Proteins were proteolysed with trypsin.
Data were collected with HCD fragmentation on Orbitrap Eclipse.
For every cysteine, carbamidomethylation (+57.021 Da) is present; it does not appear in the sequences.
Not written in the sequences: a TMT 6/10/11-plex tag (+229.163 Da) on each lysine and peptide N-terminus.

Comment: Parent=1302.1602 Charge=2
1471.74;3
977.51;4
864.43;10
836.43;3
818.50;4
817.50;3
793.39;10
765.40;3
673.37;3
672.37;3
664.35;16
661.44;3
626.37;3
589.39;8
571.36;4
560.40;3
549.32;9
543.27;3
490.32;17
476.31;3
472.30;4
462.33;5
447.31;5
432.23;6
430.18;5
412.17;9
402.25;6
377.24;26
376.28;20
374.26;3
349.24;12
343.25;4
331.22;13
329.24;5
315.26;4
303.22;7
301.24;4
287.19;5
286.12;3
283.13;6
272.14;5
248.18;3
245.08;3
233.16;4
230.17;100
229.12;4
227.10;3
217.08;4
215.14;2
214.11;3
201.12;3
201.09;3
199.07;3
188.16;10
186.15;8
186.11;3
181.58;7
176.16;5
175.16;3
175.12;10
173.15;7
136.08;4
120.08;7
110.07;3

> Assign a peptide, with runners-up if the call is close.
TAFDEAIAELDTLNEDSYK
Reliability: 0.99

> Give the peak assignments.
y1+ = 376.28, y3+ = 626.37, b1+ = 331.22, b2+ = 402.25, b4+ = 664.35, b5+ = 793.39, b6+ = 864.43, b7+ = 977.51, a1+ = 303.22, a2+ = 374.26, a5+ = 765.40, a6+ = 836.43, immonium F = 120.08, immonium Y = 136.08, whole tag = 230.17

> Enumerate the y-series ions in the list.
y1 and y3.

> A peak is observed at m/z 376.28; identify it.
m/z 376.28: y1+, the last residue (K), charge 1+.

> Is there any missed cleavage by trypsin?
None present.

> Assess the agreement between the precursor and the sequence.
Error in ppm: +0.1 (calculated m/z 1302.1601).